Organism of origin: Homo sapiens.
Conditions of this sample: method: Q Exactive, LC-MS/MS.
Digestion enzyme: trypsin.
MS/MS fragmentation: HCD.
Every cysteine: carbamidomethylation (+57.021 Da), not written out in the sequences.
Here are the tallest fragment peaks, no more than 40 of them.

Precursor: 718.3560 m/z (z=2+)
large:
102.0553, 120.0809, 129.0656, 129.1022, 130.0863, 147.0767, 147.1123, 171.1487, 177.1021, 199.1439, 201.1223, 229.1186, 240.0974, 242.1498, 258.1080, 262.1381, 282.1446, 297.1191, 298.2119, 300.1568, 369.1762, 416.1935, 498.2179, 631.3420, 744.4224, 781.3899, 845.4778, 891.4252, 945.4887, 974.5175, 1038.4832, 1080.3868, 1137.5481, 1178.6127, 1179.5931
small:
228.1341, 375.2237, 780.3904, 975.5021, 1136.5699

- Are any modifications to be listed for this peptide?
  None.

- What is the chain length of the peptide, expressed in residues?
  Length: 12 residues.

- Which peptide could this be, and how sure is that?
  EQGFETLQQIDK
Certainty: 0.99

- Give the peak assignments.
  102.06 → a1
120.08 → Imm-F
129.10 → y1-H2O
130.09 → y1-NH3
147.11 → y1
201.12 → internal-ID-CO
229.12 → internal-ID
240.10 → b2-H2O
242.15 → internal-LQ
258.11 → b2
262.14 → y2
297.12 → b3-H2O
375.22 → y3
631.34 → y5
744.42 → y6
845.48 → y7
974.52 → y8
1178.61 → y10

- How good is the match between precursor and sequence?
  Calculation gives m/z 718.3568, hence an error of -1.1 ppm.

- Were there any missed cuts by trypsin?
  None.

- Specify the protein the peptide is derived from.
  Protein WWC2 (WWC2, Q6AWC2), residues 193 to 204.